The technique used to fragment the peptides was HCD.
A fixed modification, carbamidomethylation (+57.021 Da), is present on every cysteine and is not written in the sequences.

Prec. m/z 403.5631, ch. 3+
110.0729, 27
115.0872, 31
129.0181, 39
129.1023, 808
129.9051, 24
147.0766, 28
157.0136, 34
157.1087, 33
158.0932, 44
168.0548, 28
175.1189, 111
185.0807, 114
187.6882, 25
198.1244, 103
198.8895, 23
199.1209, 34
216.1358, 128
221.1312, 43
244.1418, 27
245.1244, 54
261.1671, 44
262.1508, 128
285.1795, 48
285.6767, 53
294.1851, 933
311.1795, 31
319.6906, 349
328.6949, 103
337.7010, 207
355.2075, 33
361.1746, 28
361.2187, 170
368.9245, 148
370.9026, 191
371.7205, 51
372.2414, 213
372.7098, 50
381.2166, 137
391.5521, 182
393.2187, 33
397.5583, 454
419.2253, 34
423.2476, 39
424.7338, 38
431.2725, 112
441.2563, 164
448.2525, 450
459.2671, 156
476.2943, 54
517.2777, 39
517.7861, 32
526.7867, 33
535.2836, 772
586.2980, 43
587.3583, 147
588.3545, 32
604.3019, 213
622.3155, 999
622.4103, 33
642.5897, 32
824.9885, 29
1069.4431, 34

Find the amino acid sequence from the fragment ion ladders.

At charge 3+, a precursor m/z of 403.5631 gives a neutral mass of 1207.667 Da.

y fragments, read from the C-terminus, starting with one water and one proton (19.018):
y1 175.1189: +156.1011 = R
y2 262.1508: +87.0319 = S
y3 361.2187: +99.0679 = V
y4 448.2525: +87.0338 = S
y5 535.2836: +87.0311 = S
y6 622.3155: +87.0319 = S
Subtract the last y ion from the whole peptide (MH+): 586.36 = a gap that this step does not resolve

b-ion ladder, read starting at the N-terminus, from a single proton (1.007):
b2 244.1418: +243.1345 = perhaps D + K, or R + S (order unknown)
b4 459.2671: +215.1253 = perhaps K + S (order unknown)
b5 587.3583: +128.0912 = K

Putting the steps together: [243.1345 Da][215.1253 Da]KSSSVSR. This is not a full sequence.

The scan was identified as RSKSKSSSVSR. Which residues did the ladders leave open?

RS accounts for the 243.1345 gap (calc. 243.133).
KS accounts for the 215.1253 gap (calc. 215.127).
Calculated mass 1207.663 Da; observed 1207.667 Da.

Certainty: 99%
Annotation: 175.1189 [y1 +R], 262.1508 [y2 +S], 361.2187 [y3 +V], 448.2525 [y4 +S], 535.2836 [y5 +S], 622.3155 [y6 +S], 419.2253 [y8^2+ +SK], 526.7867 [y10^2+ +SK], 244.1418 [b2 +RS], 459.2671 [b4 +KS], 587.3583 [b5 +K], 294.1851 [b5^2+], 337.7010 [b6^2+ +S], 381.2166 [b7^2+ +S], 424.7338 [b8^2+ +S], 517.7861 [b10^2+ +VS], 157.1087 [y1-H2O], 158.0932 [y1-NH3], 245.1244 [y2-NH3], 517.2777 [y5-H2O], 604.3019 [y6-H2O], 355.2075 [b3-NH3], 441.2563 [b4-H2O], 221.1312 [b4-H2O^2+], 285.1795 [b5-H2O^2+], 328.6949 [b6-H2O^2+], 431.2725 [a4], 397.5583 [prec-H2O^3+], 198.1244 [int. SK-H2O], 216.1358 [int. SK], 361.1746 [int. SSSV]